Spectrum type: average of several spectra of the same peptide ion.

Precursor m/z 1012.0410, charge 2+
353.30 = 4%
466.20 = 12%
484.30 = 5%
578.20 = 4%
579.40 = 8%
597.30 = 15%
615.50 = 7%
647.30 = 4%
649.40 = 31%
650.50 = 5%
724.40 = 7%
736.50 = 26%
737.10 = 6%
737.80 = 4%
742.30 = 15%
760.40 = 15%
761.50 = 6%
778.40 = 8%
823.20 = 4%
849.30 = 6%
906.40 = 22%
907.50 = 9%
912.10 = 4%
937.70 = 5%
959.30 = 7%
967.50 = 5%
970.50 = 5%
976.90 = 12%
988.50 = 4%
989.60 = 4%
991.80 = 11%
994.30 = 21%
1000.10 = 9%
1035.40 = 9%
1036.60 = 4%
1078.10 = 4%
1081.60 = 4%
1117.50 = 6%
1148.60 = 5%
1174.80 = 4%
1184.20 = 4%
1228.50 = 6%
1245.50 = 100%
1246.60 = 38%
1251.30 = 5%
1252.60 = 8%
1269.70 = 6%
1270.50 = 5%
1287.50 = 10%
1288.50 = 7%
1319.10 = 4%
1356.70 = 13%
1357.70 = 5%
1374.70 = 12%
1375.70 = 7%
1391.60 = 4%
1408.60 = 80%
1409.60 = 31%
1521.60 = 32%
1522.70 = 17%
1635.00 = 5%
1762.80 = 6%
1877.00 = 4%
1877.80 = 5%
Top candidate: SLSTIIYPIEGLSPYQNK
Certainty: secure
PTMs: none
Chemical formula: C93H147N21O29
Calculated monoisotopic mass: 2022.0674 Da
Intensity explained: 76%
Cleavages seen: 12 of 17
Source protein: Replication factor A protein 1 (ssb1, Q92372)
Protein's organism: Schizosaccharomyces pombe
Matched peaks: 484.30: b5-H2O | 597.30: b6-H2O | 615.50: b6 | 649.40: y5 | 650.50: y5 iso1 | 736.50: y6 | 760.40: b7-H2O | 778.40: b7 | 849.30: y7 | 906.40: y8 | 907.50: y8 iso1 | 912.10: y16++ | 970.50: b9-H2O | 988.50: b9 | 1035.40: y9 | 1036.60: y9 iso1 | 1117.50: b10 | 1148.60: y10 | 1174.80: b11 | 1228.50: y11-NH3 | 1245.50: y11 | 1246.60: y11 iso1 | 1269.70: b12-H2O | 1270.50: b12-H2O iso1 | 1287.50: b12 | 1288.50: b12 iso1 | 1356.70: b13-H2O | 1357.70: b13-H2O iso1 | 1374.70: b13 | 1375.70: b13 iso1 | 1391.60: y12-NH3 | 1408.60: y12 | 1409.60: y12 iso1 | 1521.60: y13 | 1522.70: y13 iso1 | 1762.80: b16 | 1877.00: b17 | 1877.80: b17 iso1

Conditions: The sample derives from Schizosaccharomyces pombe. These are CID spectra. Expect fragment mass errors of up to 0.5 m/z.